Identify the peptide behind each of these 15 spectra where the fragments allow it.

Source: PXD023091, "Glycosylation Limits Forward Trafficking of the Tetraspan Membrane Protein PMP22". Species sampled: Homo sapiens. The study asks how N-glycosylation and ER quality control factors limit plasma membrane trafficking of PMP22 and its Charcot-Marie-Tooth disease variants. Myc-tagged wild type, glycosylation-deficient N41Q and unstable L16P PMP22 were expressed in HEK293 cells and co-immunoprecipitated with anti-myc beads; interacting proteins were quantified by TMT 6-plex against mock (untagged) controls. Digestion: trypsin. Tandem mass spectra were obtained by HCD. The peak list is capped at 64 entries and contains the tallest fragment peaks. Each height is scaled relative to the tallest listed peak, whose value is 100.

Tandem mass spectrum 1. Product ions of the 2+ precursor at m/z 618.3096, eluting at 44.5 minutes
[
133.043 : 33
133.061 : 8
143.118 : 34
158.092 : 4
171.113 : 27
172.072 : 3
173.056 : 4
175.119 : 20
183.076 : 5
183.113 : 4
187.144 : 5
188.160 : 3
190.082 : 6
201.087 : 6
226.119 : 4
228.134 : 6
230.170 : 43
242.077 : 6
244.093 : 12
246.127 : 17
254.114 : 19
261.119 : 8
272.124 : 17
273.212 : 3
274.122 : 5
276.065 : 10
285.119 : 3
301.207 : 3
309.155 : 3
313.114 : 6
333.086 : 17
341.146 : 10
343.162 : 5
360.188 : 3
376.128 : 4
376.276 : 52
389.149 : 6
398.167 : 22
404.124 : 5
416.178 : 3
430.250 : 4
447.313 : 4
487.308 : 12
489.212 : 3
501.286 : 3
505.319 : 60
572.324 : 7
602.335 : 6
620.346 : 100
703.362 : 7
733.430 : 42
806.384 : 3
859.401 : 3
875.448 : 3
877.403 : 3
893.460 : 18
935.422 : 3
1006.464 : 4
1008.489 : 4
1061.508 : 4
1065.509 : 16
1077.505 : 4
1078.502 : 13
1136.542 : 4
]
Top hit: VAGDC(cam)LDEK(tmt) (99%)
Mods: carbamidomethylation on C5 and a TMT 6/10/11-plex tag on K9 | Calculated mass: 1234.6066 Da | Protein: Leucine-rich repeat-containing protein 59 (LRRC59, Q96AG4) | Protein positions: 127-135
Annotated peaks: 133.043 imm. C(cam), 143.118 a2, 171.113 b2, 173.056 internal GD, 228.134 b3, 230.170 intact tag, 244.093 internal AGD, 246.127 internal C(cam)L-CO, 274.122 internal C(cam)L, 276.065 internal DC(cam), 333.086 internal GDC(cam), 343.162 b4, 376.276 y1, 389.149 internal DC(cam)L, 404.124 internal AGDC(cam), 487.308 y2-H2O, 505.319 y2, 602.335 y3-H2O, 620.346 y3, 733.430 y4, 875.448 y5-H2O, 893.460 y5, 1008.489 y6, 1065.509 y7, 1136.542 y8

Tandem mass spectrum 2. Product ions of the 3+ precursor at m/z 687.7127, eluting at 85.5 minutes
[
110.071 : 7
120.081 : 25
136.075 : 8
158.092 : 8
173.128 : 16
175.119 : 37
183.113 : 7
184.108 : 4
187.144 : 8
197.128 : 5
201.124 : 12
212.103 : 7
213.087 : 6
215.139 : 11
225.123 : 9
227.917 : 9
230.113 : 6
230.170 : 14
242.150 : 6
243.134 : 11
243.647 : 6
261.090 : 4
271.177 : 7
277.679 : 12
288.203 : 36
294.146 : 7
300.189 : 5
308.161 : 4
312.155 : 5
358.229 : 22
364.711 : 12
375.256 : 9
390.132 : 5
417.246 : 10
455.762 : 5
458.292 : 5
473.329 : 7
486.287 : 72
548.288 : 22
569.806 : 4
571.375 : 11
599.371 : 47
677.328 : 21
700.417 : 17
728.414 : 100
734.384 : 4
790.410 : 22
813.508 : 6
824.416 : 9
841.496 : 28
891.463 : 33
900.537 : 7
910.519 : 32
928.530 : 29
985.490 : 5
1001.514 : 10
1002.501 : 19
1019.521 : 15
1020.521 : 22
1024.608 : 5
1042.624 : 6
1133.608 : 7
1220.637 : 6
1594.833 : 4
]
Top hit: (tmt)-QQLELSLQTLEMELR via the M+1 peak (99%)
Mods: a TMT 6/10/11-plex tag on the N-terminus | Calculated mass: 2059.1186 Da | Protein: Ankyrin repeat domain-containing protein 26 (ANKRD26, Q9UPS8) | Protein positions: 831-845
Annotated peaks: 158.092 y1-NH3, 173.128 internal LS-CO, 175.119 y1, 183.113 internal LS-H2O, 187.144 internal TL-CO, 197.128 internal TL-H2O, 201.124 internal LS, 212.103 internal QT-H2O, 215.139 internal TL, 225.123 internal LE-H2O, 230.113 internal QT, 230.170 intact tag, 242.150 internal QL, 243.134 internal LE, 261.090 internal EM, 271.177 y2-NH3, 288.203 y2, 358.229 b1, 390.132 internal EME, 417.246 y3, 458.292 a2, 486.287 b2, 548.288 y4, 571.375 a3, 599.371 b3, 677.328 y5, 700.417 a4, 728.414 b4, 790.410 y6, 813.508 a5, 841.496 b5, 891.463 y7, 900.537 a6, 910.519 b6-H2O, 928.530 b6, 1001.514 y8-H2O, 1002.501 y8-NH3, 1019.521 y8, 1020.521 y8 isotope

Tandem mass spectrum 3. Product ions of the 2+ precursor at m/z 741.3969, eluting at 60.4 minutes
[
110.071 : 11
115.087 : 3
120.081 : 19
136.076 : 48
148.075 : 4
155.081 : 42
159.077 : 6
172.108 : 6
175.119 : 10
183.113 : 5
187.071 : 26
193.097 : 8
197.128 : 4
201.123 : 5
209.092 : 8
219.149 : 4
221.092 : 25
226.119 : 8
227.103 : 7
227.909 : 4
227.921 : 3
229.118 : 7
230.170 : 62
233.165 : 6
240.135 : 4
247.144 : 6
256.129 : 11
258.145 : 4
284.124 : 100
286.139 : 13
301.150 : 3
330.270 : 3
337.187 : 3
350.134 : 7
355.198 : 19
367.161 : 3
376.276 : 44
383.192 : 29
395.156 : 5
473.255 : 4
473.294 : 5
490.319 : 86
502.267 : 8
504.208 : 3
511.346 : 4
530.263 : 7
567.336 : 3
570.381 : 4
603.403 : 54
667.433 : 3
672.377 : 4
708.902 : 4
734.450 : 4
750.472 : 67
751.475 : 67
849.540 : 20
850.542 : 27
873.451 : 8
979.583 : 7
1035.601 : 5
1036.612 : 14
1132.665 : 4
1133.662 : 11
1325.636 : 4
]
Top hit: YGEPGEVFINK(tmt) (99%)
Mods: a TMT 6/10/11-plex tag on K11 | Calculated mass: 1480.7765 Da | Protein: Splicing factor, proline- and glutamine-rich (SFPQ, P23246) | Protein positions: 320-330
Annotated peaks: 120.081 imm. F, 136.076 imm. Y, 193.097 a2, 221.092 b2, 230.170 intact tag, 284.124 internal GEP, 286.139 internal GEV, 350.134 b3, 376.276 y1, 383.192 internal PGEV, 473.294 y2-NH3, 490.319 y2, 504.208 b5, 530.263 internal PGEVF, 603.403 y3, 750.472 y4, 849.540 y5, 1035.601 y7, 1132.665 y8

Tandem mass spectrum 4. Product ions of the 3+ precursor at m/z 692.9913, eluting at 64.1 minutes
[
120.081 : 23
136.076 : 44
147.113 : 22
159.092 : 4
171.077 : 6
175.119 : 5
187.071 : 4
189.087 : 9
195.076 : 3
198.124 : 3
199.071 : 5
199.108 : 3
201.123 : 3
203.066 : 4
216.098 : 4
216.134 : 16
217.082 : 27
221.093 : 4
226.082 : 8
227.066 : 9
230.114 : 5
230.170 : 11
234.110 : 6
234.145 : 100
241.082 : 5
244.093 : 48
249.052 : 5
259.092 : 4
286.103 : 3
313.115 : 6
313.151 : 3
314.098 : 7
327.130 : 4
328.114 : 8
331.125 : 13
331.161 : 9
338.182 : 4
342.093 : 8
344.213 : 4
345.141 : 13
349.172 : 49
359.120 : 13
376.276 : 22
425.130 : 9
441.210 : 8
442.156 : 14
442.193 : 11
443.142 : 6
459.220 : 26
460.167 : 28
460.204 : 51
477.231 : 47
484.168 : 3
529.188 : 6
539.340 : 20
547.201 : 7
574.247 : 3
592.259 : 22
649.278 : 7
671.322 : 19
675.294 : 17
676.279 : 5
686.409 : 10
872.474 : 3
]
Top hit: NPDDITQEEYGEFYK(tmt) (85%)
Mods: a TMT 6/10/11-plex tag on K15 | Calculated mass: 2075.9527 Da | Protein: Heat shock protein HSP 90-beta (HSP90AB1, P08238) | Protein positions: 292-306
Annotated peaks: 120.081 imm. F, 136.076 imm. Y, 195.076 b2-NH3, 230.170 intact tag, 327.130 b3, 376.276 y1, 425.130 b4-NH3, 442.156 b4, 539.340 y2, 686.409 y3, 872.474 y5

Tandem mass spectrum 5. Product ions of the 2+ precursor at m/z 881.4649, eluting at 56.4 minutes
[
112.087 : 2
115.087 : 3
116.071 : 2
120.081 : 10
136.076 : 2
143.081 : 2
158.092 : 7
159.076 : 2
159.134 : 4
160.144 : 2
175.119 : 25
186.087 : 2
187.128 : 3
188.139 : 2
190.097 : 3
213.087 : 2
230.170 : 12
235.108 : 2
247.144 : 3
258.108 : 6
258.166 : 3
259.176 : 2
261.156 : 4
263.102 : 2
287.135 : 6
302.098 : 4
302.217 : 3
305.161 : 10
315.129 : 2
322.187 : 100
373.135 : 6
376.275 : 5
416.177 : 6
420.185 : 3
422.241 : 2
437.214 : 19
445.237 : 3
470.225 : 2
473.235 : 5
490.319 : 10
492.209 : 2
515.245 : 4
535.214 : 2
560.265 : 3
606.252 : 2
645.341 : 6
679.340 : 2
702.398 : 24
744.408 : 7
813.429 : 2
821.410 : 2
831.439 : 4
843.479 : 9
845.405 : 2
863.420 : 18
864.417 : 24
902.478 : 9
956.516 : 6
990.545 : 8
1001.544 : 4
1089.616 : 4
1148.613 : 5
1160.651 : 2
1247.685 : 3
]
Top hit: TGQEVVFVAEPDNK(tmt) (99%)
Mods: a TMT 6/10/11-plex tag on K14 | Calculated mass: 1760.9148 Da | Protein: Dolichyl-diphosphooligosaccharide--protein glycosyltransferase subunit 2 (RPN2, P04844) | Protein positions: 443-456
Annotated peaks: 120.081 imm. F, 159.076 b2, 230.170 intact tag, 287.135 b3, 315.129 internal GQE, 376.275 y1, 416.177 b4, 490.319 y2, 515.245 b5, 702.398 y4, 813.429 y5-H2O, 831.439 y5, 902.478 y6, 1001.544 y7, 1148.613 y8, 1247.685 y9

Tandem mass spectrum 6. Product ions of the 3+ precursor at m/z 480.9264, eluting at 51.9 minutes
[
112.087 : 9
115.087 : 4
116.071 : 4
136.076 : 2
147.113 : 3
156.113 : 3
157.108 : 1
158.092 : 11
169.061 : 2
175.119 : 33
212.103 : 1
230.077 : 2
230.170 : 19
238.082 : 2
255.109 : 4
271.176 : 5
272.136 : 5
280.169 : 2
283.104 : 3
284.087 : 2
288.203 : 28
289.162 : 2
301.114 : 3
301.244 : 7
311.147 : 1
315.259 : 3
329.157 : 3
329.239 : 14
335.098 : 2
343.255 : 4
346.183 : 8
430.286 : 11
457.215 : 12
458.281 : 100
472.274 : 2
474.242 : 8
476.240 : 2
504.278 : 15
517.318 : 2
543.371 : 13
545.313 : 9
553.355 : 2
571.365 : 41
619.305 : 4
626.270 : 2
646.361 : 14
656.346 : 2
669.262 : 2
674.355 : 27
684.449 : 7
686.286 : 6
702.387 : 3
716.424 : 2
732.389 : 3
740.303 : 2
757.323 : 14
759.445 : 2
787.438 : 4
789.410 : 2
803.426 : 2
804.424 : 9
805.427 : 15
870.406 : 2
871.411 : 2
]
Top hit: (tmt)-VEIIAN(-nh3)DQGNR (70%)
Annotated peaks: 112.087 imm. R-NH3, 157.108 y1-H2O, 158.092 y1-NH3, 169.061 internal AN(-nh3), 175.119 y1, 230.170 intact tag, 272.136 y2-NH3, 284.087 internal AN(-nh3)D, 289.162 y2, 301.114 internal DQG, 301.244 a1, 329.157 y3-NH3, 329.239 b1, 346.183 y3, 430.286 a2, 457.215 y4-NH3, 458.281 b2, 474.242 y4, 543.371 a3, 553.355 b3-H2O, 571.365 b3, 669.262 y6-NH3, 684.449 b4, 686.286 y6, 740.303 y7-NH3, 757.323 y7, 870.406 y8

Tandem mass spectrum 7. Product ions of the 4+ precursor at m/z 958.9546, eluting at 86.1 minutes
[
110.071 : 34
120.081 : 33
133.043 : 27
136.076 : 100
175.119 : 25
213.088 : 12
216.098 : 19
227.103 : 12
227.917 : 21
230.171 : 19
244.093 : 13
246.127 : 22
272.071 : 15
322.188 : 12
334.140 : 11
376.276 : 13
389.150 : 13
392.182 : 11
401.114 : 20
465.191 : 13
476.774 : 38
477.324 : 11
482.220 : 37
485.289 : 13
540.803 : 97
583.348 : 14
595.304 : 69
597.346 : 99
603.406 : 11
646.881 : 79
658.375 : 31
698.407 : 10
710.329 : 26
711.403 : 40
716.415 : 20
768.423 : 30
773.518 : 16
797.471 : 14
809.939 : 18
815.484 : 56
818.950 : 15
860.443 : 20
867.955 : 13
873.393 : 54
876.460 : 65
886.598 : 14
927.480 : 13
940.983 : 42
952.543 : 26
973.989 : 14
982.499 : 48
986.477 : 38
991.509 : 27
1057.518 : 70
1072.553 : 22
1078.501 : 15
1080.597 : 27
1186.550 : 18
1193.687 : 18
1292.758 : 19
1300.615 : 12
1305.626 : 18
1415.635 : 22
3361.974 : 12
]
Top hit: (tmt)-NATLSVHQLVENTDETYC(cam)IDNEALYDIC(cam)FR (99%)
Mods: a TMT 6/10/11-plex tag on the N-terminus, carbamidomethylation on C18 and carbamidomethylation on C28 | Calculated mass: 3831.7923 Da
Annotated peaks: 110.071 imm. H, 120.081 imm. F, 133.043 imm. C(cam), 136.076 imm. Y, 175.119 y1, 216.098 internal NT, 230.171 intact tag, 244.093 internal EN, 322.188 y2, 389.150 internal C(cam)ID, 392.182 internal LYD, 465.191 y3-NH3, 476.774 b7++, 482.220 y3, 540.803 b8++, 595.304 y4, 597.346 b9++, 646.881 b10++, 698.407 b5-H2O, 710.329 y5, 711.403 b11++, 716.415 b5, 768.423 b12++, 797.471 b6-H2O, 809.939 b13-H2O++, 815.484 b6, 818.950 b13++, 867.955 b14-NH3++, 873.393 y6, 876.460 b14++, 940.983 b15++, 952.543 b7, 982.499 b16-H2O++, 986.477 y7, 991.509 b16++, 1057.518 y8, 1080.597 b8, 1186.550 y9, 1193.687 b9, 1292.758 b10, 1415.635 y11

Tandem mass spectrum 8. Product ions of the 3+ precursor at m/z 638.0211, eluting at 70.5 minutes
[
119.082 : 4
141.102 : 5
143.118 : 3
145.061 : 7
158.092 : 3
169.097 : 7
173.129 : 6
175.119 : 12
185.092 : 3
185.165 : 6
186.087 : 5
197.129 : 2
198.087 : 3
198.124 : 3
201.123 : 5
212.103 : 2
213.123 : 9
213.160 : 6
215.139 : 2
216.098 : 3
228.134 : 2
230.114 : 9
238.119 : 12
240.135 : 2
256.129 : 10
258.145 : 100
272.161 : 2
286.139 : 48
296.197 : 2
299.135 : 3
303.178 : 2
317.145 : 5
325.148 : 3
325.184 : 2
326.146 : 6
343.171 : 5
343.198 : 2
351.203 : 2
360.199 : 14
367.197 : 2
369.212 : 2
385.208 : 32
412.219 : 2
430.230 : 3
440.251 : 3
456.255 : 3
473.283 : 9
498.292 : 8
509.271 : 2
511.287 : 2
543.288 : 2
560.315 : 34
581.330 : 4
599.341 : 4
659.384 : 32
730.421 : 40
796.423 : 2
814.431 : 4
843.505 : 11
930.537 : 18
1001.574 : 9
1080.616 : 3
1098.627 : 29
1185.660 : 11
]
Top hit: unidentified

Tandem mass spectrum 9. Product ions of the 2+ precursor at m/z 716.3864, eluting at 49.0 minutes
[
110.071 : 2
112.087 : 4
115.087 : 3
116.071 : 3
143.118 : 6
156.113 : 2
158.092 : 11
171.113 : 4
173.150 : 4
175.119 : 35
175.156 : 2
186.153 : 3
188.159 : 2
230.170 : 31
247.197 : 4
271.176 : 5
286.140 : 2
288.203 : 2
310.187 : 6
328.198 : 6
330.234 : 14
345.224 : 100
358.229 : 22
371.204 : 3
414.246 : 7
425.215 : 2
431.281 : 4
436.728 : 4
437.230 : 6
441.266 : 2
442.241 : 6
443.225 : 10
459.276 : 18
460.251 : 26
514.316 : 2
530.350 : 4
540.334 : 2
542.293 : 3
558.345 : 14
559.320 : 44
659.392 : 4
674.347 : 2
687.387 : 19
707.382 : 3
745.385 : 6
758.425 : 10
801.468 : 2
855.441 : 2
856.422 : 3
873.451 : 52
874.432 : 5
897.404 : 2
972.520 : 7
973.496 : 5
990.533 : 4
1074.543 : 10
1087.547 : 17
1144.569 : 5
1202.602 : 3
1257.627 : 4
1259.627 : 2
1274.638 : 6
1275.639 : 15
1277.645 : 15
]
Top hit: (tmt)-QTVEADVN(deam)GLR (99%)
Mods: a TMT 6/10/11-plex tag on the N-terminus and deamidation on N8 | Calculated mass: 1430.7568 Da | Protein: Keratin, type I cytoskeletal 16 (KRT16, P08779) | Protein positions: 214-224
Annotated peaks: 112.087 imm. R-NH3, 143.118 internal GL-CO, 158.092 y1-NH3, 171.113 internal GL, 175.119 y1, 230.170 intact tag, 271.176 y2-NH3, 286.140 internal ADV, 288.203 y2, 328.198 y3-NH3, 330.234 a1, 345.224 y3, 358.229 b1, 431.281 a2, 441.266 b2-H2O, 442.241 y4-H2O, 443.225 y4-NH3, 459.276 b2, 460.251 y4, 530.350 a3, 540.334 b3-H2O, 542.293 y5-NH3, 558.345 b3, 559.320 y5, 659.392 a4, 674.347 y6, 687.387 b4, 707.382 precursor-H2O++, 745.385 y7, 758.425 b5, 855.441 b6-H2O, 856.422 b6-NH3, 873.451 b6, 874.432 y8, 972.520 b7, 973.496 y9, 1074.543 y10, 1087.547 b8, 1144.569 b9

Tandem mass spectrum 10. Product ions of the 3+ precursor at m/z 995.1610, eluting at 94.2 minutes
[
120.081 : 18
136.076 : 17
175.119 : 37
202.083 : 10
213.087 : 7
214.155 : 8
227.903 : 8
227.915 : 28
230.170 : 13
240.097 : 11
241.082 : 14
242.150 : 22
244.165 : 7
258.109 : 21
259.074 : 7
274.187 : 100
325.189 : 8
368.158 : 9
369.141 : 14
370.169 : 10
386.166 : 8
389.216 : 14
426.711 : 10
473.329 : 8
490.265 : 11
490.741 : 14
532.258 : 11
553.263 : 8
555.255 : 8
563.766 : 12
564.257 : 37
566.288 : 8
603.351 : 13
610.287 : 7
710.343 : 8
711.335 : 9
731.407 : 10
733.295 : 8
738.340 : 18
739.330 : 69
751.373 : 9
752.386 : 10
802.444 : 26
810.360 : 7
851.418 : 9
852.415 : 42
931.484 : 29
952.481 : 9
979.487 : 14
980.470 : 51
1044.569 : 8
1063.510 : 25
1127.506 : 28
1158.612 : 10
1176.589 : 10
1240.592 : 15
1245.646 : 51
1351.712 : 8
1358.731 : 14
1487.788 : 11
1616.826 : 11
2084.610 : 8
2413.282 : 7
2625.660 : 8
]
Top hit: (tmt)-YC(cam)GQ(deam)LQM(ox)IQEQISNLEAQITDVR (99%)
Mods: a TMT 6/10/11-plex tag on the N-terminus, carbamidomethylation on C2, deamidation on Q4 and oxidation on M7 | Calculated mass: 2982.4630 Da | Protein: Keratin, type I cytoskeletal 9 (KRT9, P35527) | Protein positions: 405-427
Annotated peaks: 136.076 imm. Y, 175.119 y1, 202.083 internal SN, 214.155 internal LQ-CO, 230.170 intact tag, 240.097 internal QE-H2O, 242.150 internal LQ, 258.109 internal QE, 274.187 y2, 368.158 internal QEQ-H2O, 386.166 internal QEQ, 389.216 y3, 490.265 y4, 553.263 b2, 603.351 y5, 610.287 b3, 711.335 a4, 731.407 y6, 739.330 b4, 802.444 y7, 852.415 b5, 931.484 y8, 952.481 a6, 980.470 b6, 1044.569 y9, 1063.510 b7-CH4SO, 1127.506 b7, 1158.612 y10, 1176.589 b8-CH4SO, 1240.592 b8, 1245.646 y11, 1358.731 y12

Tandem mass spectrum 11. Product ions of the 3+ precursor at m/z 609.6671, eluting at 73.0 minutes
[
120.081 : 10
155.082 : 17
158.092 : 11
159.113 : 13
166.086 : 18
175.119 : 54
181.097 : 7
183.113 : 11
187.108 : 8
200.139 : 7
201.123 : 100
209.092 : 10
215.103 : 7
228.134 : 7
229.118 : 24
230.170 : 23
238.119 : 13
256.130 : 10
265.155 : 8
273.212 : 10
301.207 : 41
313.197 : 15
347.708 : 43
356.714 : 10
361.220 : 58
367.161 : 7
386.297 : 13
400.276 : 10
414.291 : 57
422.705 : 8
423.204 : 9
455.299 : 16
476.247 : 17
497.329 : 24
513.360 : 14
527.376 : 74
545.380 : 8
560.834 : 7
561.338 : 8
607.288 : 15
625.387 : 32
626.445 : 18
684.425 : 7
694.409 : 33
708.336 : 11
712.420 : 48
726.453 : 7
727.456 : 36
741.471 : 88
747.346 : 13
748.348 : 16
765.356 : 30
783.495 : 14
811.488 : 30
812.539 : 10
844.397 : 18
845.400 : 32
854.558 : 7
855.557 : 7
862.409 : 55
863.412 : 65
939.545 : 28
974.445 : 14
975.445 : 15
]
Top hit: unknown

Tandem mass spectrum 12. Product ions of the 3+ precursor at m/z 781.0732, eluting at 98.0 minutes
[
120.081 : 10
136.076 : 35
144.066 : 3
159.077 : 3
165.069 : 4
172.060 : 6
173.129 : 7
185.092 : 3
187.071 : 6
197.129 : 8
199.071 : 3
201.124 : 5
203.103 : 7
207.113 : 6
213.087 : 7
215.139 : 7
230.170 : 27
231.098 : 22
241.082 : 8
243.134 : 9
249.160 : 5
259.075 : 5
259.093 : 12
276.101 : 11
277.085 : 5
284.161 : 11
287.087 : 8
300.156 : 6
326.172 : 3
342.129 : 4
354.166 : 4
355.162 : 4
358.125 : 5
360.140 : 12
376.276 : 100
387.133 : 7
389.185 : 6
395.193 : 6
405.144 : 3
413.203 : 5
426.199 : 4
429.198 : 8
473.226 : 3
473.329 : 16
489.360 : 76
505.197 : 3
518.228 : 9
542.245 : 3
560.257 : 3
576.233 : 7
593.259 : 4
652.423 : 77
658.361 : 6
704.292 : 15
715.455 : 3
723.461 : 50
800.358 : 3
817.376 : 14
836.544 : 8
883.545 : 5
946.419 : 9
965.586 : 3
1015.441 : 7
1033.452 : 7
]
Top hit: ADLEM(ox)QIESLTEELAYLK(tmt) (99%)
Mods: oxidation on M5 and a TMT 6/10/11-plex tag on K18 | Calculated mass: 2340.1973 Da | Protein: Keratin, type I cytoskeletal 10 (KRT10, P13645) | Protein positions: 267-284
Annotated peaks: 136.076 imm. Y, 159.077 a2, 173.129 internal SL-CO, 187.071 b2, 197.129 internal LT-H2O, 201.124 internal SL, 203.103 internal TE-CO, 213.087 internal TE-H2O, 215.139 internal LT, 230.170 intact tag, 231.098 internal TE, 241.082 internal EE-H2O, 243.134 internal LE, 259.075 internal EM(ox)-H2O, 259.093 internal EE, 276.101 internal M(ox)Q, 277.085 internal EM(ox), 300.156 b3, 342.129 internal TEE-H2O, 360.140 internal TEE, 376.276 y1, 387.133 internal EM(ox)Q-H2O, 389.185 internal M(ox)QI, 405.144 internal EM(ox)Q, 429.198 b4, 473.226 internal LTEE, 489.360 y2, 505.197 internal DLEM(ox), 518.228 internal LEM(ox)Q, 576.233 b5, 652.423 y3, 704.292 b6, 723.461 y4, 817.376 b7, 836.544 y5, 946.419 b8, 965.586 y6, 1015.441 b9-H2O, 1033.452 b9

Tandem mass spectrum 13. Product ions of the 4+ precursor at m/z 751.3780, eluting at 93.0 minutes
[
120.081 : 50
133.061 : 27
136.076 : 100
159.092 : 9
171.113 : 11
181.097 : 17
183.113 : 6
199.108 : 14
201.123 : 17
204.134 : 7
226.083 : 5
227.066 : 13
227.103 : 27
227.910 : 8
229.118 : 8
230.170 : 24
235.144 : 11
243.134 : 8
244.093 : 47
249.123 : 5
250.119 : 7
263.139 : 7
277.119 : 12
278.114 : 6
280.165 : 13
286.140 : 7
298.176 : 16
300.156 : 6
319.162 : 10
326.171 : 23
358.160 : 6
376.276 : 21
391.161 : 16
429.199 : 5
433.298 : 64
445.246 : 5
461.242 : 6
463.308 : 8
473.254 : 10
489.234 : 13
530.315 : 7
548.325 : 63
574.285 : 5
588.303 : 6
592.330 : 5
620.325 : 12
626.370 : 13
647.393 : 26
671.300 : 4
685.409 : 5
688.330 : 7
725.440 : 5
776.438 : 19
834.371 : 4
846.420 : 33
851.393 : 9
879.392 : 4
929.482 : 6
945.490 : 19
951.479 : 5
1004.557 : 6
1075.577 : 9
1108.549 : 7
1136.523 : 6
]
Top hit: DQFPEVYVPTVFENYVADIEVDGK(tmt) (90%)
Mods: a TMT 6/10/11-plex tag on K24 | Calculated mass: 3001.4800 Da | Protein: Transforming protein RhoA (RHOA, P61586) | Protein positions: 28-51
Annotated peaks: 120.081 imm. F, 136.076 imm. Y, 171.113 internal VA, 181.097 internal PT-H2O, 183.113 internal TV-H2O, 199.108 internal PT, 201.123 internal TV, 226.083 b2-H2O, 227.066 b2-NH3, 227.103 internal PE, 229.118 internal EV, 230.170 intact tag, 235.144 internal VY-CO, 243.134 internal IE, 244.093 b2, 249.123 internal FE-CO, 250.119 internal NY-CO, 263.139 internal VY, 277.119 internal FE, 278.114 internal NY, 280.165 internal VPT-H2O, 286.140 internal VAD, 298.176 internal VPT, 300.156 internal ADI, 326.171 internal PEV, 358.160 internal DIE, 376.276 y1, 391.161 b3, 429.199 internal ADIE, 433.298 y2, 445.246 internal PTVF, 461.242 internal YVPT, 489.234 internal PEVY, 530.315 y3-H2O, 548.325 y3, 574.285 internal PTVFE, 588.303 internal PEVYV, 647.393 y4, 688.330 internal PTVFEN, 776.438 y5, 851.393 a7, 879.392 b7, 1075.577 y8

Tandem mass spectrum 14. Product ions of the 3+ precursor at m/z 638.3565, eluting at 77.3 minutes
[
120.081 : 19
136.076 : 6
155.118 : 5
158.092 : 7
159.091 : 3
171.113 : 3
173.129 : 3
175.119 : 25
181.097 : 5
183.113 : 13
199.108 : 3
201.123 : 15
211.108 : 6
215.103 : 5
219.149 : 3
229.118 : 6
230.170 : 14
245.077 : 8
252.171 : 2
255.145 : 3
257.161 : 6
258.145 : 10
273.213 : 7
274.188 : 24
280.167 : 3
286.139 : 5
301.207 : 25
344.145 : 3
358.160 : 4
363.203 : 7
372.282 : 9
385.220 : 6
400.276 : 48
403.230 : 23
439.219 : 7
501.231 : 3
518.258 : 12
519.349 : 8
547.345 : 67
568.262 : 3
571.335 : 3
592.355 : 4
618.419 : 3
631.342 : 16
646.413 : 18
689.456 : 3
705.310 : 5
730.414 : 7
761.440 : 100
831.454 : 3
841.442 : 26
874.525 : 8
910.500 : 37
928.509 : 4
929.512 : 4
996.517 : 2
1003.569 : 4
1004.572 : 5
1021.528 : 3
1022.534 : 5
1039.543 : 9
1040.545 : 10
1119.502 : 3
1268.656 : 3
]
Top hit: (tmt)-AVFVDLEPT(-h2o)VIDEVR (80%)
Annotated peaks: 120.081 imm. F, 155.118 internal T(-h2o)V-CO, 158.092 y1-NH3, 175.119 y1, 181.097 internal PT(-h2o), 183.113 internal T(-h2o)V, 201.123 internal DL-CO, 215.103 internal VD, 229.118 internal DL, 230.170 intact tag, 245.077 internal DE, 257.161 y2-NH3, 273.213 a1, 274.188 y2, 280.167 internal PT(-h2o)V, 301.207 b1, 344.145 internal DEV, 358.160 internal DLE, 372.282 a2, 385.220 y3-H2O, 400.276 b2, 403.230 y3, 501.231 y4-NH3, 518.258 y4, 519.349 a3, 547.345 b3, 618.419 a4, 631.342 y5, 646.413 b4, 730.414 y6, 761.440 b5, 874.525 b6, 910.500 y8, 1003.569 b7, 1004.572 b7 isotope, 1021.528 y9-H2O, 1039.543 y9, 1040.545 y9 isotope

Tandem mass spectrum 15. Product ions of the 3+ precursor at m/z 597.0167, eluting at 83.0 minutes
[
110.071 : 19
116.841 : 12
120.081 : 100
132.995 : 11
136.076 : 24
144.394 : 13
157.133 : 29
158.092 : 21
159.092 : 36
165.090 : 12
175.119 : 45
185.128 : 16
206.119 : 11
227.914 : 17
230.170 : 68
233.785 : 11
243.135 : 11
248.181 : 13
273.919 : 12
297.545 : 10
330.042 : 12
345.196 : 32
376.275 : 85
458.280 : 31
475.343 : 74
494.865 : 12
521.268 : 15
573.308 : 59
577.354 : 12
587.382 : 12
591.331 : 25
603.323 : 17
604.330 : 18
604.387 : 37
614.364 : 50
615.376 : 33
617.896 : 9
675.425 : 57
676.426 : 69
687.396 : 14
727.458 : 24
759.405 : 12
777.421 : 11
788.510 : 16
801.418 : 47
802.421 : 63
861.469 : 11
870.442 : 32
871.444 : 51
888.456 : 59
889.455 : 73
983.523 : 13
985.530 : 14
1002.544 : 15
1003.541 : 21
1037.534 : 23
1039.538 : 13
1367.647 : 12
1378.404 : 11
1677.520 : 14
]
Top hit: (tmt)-N(deam)LDLDSIIAEVK(tmt) (99%)
Mods: a TMT 6/10/11-plex tag on the N-terminus, deamidation on N1 and a TMT 6/10/11-plex tag on K12 | Calculated mass: 1788.0286 Da
Annotated peaks: 230.170 intact tag, 345.196 b1, 376.275 y1, 458.280 b2, 475.343 y2, 573.308 b3, 604.387 y3, 675.425 y4, 788.510 y5, 801.418 b5, 870.442 b6-H2O, 888.456 b6, 983.523 b7-H2O